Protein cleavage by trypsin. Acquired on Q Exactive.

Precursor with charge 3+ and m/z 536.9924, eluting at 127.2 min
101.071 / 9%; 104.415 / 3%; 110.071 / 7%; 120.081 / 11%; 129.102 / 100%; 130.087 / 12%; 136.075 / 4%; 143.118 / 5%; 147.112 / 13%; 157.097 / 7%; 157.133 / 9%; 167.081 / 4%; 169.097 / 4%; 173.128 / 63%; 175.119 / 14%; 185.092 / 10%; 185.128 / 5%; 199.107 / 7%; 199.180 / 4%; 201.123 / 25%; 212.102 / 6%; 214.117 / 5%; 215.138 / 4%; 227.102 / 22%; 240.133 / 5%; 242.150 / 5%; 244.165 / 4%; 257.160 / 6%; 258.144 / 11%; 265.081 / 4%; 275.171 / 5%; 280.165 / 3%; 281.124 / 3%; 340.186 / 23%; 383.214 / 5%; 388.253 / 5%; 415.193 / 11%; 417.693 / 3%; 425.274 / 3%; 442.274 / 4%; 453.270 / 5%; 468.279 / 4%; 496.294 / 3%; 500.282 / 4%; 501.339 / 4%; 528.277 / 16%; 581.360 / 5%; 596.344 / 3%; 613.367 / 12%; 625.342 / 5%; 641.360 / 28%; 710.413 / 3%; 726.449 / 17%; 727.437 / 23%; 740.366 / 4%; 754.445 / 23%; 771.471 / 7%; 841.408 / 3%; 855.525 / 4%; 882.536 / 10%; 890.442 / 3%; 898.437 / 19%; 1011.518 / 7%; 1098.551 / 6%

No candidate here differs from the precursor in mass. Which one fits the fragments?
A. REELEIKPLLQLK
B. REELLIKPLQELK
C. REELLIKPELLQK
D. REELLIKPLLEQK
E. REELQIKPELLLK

REELLIKPELLQK, labeled C.

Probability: 99%
Matched peaks:
147.112 y1 +K
275.171 y2 +Q
388.253 y3 +L
501.339 y4 +L
727.437 y6 +PE
855.525 y7 +K
415.193 b3 +REE
528.277 b4 +L
641.360 b5 +L
754.445 b6 +I
882.536 b7 +K
129.102 y1-H2O
130.087 y1-NH3
257.160 y2-H2O
258.144 y2-NH3
710.413 y6-NH3
500.282 a4
613.367 a5
726.449 a6
340.186 internal PEL
453.270 internal PELL
468.279 internal IKPE
101.071 Imm-Q
Likely also present: SLVNPSIGTDELAHR (3+), giving y1 175.119, b2 201.123, y3 383.214, y5 625.342, y6 740.366, y8 898.437, y9 1011.518, y10 1098.551